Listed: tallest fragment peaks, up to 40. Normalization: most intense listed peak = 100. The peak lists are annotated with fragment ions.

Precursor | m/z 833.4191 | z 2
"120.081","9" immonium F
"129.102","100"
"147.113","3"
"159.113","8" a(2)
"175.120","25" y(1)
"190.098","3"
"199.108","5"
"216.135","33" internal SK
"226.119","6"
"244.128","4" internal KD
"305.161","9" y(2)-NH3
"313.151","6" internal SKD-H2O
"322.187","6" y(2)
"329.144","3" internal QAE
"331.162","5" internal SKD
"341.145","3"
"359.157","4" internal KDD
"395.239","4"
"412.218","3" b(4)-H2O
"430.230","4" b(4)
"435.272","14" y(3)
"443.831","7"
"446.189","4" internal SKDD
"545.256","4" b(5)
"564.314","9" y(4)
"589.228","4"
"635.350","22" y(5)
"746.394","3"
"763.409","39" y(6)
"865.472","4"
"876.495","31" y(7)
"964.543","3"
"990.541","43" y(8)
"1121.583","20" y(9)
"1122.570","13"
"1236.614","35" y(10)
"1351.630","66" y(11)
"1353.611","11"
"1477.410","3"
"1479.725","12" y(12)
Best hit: VSKDDMNLQAELFR (99%)
Modified residues: none
Formula: C71H116N20O24S
Calculated monoisotopic mass: 1664.8192 Da
Protein match: Lipoprotein (FUT82_03745, A0A0B7H1G7)
Location: 132-145
Measured neutral mass: 1664.824 Da
Order taken from the database: V1-S2

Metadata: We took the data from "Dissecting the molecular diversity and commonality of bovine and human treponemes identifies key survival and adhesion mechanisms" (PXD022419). Experimental condition: material: cell pellet. The sample was digested using trypsin. The instrument in this experiment was Q Exactive.